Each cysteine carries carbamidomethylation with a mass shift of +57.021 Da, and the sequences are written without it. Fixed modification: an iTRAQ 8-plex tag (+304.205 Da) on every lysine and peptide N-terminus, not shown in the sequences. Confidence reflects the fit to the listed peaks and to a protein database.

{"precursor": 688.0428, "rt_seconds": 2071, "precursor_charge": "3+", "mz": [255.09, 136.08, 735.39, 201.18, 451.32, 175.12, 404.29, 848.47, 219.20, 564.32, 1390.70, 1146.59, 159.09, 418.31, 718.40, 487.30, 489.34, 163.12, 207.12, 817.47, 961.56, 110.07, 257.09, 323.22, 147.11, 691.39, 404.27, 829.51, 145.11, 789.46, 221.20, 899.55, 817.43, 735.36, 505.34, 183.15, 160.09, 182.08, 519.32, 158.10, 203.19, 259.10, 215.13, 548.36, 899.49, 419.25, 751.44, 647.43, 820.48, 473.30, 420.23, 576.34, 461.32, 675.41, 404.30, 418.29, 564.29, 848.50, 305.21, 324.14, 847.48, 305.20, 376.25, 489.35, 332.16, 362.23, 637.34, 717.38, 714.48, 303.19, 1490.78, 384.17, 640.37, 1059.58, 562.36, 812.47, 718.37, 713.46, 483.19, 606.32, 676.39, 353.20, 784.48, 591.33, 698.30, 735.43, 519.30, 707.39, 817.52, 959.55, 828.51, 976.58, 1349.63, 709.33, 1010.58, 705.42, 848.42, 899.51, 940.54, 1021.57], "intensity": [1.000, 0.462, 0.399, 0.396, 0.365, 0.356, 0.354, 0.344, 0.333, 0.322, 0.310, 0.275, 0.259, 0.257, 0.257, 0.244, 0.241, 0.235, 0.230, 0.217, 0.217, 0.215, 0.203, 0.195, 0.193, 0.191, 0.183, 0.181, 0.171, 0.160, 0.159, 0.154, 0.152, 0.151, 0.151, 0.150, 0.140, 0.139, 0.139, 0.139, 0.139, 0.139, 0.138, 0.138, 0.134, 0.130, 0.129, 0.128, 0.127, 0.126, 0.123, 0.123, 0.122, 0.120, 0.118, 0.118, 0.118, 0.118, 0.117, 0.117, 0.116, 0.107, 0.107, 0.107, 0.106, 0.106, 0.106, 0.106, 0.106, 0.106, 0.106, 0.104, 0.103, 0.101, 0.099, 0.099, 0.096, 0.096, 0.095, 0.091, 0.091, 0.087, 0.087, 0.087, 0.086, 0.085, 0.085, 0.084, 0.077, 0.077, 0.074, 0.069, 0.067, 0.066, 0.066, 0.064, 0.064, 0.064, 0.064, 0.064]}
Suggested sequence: VCPGVVSCADILAVAAR
Probability: 90%
Other contenders: none close
Modified residues: only the fixed ones
Explained intensity: 16%
Backbone bonds with an ion: 11 of 16
Neutral mass: 2061.107 Da
Stretches of unproven order: P3-G4, A13-A16
Peak assignments:
y1 175.12
y5 487.30
y7 713.46
y8 828.51
y9 899.55
y10 1059.58
y11 1146.59
b1 404.29
b2 564.32
b4 718.40
b5 817.47
b10 1349.63
y1-NH3 158.10

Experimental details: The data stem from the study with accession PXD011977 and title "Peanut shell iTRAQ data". The sample analysed here came from Arachis hypogaea. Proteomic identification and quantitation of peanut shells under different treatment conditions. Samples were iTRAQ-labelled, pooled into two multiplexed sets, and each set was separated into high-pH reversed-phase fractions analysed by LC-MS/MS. Sample details: run type: fraction series; material: shell; extract: high-pH reversed-phase peptide fraction; itraq channels: mixed treatment conditions. Proteins were subjected to digestion with trypsin. The instrument was TripleTOF 5600.